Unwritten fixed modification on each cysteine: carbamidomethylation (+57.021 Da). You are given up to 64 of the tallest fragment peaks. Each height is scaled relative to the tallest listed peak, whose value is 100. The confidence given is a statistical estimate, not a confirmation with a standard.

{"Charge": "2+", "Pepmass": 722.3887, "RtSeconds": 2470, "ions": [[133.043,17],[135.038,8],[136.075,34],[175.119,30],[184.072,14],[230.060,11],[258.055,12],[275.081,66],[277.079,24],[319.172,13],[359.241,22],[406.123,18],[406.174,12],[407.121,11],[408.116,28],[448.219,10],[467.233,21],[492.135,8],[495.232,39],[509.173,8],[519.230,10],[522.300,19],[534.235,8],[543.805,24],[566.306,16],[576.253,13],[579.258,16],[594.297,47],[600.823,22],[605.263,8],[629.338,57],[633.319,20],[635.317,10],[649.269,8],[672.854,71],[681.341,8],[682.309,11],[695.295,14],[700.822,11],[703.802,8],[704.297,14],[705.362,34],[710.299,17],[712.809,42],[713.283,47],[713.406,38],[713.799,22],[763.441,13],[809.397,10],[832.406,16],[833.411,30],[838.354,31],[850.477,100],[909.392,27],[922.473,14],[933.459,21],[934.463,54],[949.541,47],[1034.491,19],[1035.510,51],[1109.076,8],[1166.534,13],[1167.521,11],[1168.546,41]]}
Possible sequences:
* VSGGGHVSQIYAIR [0.99]
PTMs: none; Chemical formula: C63H102N20O19; Precursor mass error: -0.1 ppm; Intensity explained: 39%
Peak labels: imm(Y) 136.075, y1 175.119, y3 359.241, a6 467.233, b6 495.232, y4 522.300, y9++ 543.805, a7 566.306, b7 594.297, y11++ 600.823, y12++ 629.338, y13++ 672.854, b8 681.341, y6 763.441, b9 809.397, y7 850.477, b10 922.473, y8 949.541

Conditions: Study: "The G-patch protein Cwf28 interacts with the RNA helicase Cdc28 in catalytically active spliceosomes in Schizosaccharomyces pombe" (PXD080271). The sample is from Schizosaccharomyces pombe. Sample conditions: strain: h- cwf28-TAP::KanMX4; genotype: Cwf28 C-terminally TAP-tagged; material: tandem affinity purification eluate from cells; treatment: bait: Cwf28-TAP; medium: YE + 5S, 32 °C; extract: tandem affinity purification, tryptic digest. Protein cleavage by trypsin. MS/MS on LTQ Orbitrap Elite, fragmentation by HCD.